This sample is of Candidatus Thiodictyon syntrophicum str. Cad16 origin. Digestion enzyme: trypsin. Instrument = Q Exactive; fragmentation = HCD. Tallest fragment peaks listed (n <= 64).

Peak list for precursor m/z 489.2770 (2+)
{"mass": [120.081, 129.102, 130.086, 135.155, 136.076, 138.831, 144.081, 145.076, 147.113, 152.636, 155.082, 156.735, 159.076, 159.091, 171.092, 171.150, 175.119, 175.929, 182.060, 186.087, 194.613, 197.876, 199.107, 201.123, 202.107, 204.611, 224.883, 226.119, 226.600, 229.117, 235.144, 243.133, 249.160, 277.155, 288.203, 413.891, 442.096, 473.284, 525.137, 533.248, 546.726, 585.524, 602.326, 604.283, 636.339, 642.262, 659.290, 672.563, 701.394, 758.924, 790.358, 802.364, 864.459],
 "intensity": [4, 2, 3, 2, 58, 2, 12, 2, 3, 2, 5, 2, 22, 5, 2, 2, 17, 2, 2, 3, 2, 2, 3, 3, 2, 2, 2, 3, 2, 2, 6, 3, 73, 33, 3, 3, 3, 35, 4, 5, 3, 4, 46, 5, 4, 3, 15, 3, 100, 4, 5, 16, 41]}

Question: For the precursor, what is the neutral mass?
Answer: 976.539 Da, where the mass equals 2 times (m/z − 1.00728).

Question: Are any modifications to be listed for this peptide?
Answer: Negative.

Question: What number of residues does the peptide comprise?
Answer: 8 residues.

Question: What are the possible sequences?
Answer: IYVEGQLR - 99%

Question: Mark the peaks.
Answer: {"136.076": "imm Y", "175.119": "y1", "186.087": "int. GQ", "201.123": "int. VE-CO", "229.117": "int. VE", "249.160": "a2", "277.155": "b2", "288.203": "y2", "473.284": "y4", "602.326": "y5", "701.394": "y6", "864.459": "y7"}

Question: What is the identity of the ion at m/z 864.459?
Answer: You are looking at y7 at m/z 864.459, which corresponds to the last 7 residues (YVEGQLR), charge 1+.

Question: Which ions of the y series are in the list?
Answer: y1, y2, y4, y5, y6 and y7.

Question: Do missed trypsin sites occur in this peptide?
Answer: No site was missed.